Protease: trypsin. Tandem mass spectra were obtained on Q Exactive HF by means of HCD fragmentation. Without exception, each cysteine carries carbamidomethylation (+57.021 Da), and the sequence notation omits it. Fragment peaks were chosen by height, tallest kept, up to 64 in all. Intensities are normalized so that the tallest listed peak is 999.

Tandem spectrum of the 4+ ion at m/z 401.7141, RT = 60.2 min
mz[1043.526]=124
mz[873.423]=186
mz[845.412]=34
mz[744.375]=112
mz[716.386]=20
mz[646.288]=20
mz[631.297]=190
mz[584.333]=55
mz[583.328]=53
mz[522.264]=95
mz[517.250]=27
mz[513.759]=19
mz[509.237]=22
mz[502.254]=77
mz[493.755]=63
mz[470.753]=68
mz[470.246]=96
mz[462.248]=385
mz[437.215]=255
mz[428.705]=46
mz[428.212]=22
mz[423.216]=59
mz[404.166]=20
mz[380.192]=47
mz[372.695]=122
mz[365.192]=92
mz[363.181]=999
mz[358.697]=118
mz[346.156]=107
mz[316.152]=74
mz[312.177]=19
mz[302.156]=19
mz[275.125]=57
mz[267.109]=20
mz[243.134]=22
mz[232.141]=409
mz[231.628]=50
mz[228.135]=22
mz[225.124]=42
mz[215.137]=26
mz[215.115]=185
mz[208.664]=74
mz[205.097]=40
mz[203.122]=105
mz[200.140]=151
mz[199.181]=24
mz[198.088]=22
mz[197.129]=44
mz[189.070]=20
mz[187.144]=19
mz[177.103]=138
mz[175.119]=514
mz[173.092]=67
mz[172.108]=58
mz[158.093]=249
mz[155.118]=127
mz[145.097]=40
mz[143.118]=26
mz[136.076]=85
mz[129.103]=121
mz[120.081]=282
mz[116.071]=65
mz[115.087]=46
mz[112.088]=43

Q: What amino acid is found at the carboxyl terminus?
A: Arginine [R].

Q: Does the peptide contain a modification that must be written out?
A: None to report.

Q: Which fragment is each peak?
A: 175.119: y1 +R | 232.141: y2 +G | 363.181: y3 +M | 462.248: y4 +V | 231.628: y4 2+ | 228.135: b2 +NL | 365.192: b3 +H | 502.254: b4 +H | 631.297: b5 +E | 316.152: b5 2+ | 744.375: b6 +L | 372.695: b6 2+ | 873.423: b7 +E | 437.215: b7 2+ | 493.755: b8 2+ +L | 1043.526: b9 +G | 522.264: b9 2+ | 158.093: y1-NH3 | 215.115: y2-NH3 | 346.156: y3-NH3 | 428.212: b7-H2O 2+ | 428.705: b7-NH3 2+ | 513.759: b9-NH3 2+ | 200.140: a2 | 716.386: a6 | 189.070: int MG | 215.137: int EL-CO | 225.124: int EL-H2O | 243.134: int EL | 267.109: int HE | 275.125: int HH | 380.192: int HEL | 404.166: int HHE | 509.237: int HELE | 517.250: int LHHE | 112.088: imm(R-NH3)

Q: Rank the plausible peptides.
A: NLHHELELGVVMGR
Probability: 99%
Not ruled out: -

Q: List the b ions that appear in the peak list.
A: b2, b3, b4, b5, b6, b7, b8 and b9.

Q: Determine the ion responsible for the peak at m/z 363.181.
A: m/z 363.181 corresponds to y3, i.e. the last 3 residues (MGR), charge 1+.

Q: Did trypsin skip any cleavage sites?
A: No missed sites.

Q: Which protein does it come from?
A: Oxaloacetate tautomerase FAHD1, mitochondrial (FAHD1, A0ABI7WB50), residues 64 to 77.